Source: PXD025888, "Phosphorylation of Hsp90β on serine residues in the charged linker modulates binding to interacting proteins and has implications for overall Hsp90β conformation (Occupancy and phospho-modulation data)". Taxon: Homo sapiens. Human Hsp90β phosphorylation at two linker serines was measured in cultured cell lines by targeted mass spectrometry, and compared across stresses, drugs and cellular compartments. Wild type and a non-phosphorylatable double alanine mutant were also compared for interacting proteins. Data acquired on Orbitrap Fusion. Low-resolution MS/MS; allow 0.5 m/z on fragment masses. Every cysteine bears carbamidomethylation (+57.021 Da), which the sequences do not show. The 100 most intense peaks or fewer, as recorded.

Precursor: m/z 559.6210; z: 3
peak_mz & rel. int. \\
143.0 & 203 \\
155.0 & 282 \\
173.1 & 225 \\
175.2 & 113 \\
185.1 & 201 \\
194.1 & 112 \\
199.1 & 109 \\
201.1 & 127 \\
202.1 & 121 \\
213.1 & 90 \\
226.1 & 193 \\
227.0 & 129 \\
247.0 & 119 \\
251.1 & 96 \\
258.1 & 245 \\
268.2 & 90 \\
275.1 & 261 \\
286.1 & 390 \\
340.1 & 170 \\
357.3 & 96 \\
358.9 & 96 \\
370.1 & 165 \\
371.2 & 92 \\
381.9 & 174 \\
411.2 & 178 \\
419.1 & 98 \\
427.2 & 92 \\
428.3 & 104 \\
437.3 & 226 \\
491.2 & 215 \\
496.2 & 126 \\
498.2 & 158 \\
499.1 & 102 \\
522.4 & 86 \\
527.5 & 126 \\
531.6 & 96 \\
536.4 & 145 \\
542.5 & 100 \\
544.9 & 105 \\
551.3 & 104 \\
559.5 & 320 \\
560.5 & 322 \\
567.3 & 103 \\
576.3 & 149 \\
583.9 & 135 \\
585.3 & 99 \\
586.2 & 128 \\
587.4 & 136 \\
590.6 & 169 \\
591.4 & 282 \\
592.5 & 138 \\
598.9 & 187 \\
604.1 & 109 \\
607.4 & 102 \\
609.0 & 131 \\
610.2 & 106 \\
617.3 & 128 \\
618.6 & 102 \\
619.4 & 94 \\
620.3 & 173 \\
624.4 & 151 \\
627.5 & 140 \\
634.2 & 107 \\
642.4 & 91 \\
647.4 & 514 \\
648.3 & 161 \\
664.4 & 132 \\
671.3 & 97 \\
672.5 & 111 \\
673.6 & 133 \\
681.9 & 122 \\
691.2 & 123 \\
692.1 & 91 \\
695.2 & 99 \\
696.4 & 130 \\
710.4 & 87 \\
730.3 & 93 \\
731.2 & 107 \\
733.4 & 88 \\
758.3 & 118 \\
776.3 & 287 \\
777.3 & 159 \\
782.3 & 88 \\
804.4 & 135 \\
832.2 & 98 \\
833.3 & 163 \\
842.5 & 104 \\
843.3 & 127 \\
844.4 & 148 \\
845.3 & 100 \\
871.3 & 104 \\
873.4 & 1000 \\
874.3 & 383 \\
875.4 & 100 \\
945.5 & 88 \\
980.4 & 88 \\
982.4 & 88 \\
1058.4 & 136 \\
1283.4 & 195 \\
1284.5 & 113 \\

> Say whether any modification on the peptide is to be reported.
Yes, as follows: a heavy SILAC label on K4 and a heavy SILAC label on R15.

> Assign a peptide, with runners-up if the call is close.
* LSGK[Label:13C(6)15N(2)]PQNAPEGYQNR[Label:13C(6)15N(4)]: 0.99

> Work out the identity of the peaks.
173.1 = a2; 185.1 = y1; 201.1 = b2; 258.1 = b3; 427.2 = y3; 437.3 = y7^2; 491.2 = b5; 642.4 = y11^2; 647.4 = y5; 648.3 = y5 isotope; 710.4 = y12^2; 733.4 = b7; 776.3 = y6; 777.3 = y6 isotope; 782.3 = y14^2; 804.4 = b8; 873.4 = y7; 874.3 = y7 isotope; 1058.4 = y9; 1283.4 = y11; 1284.5 = y11 isotope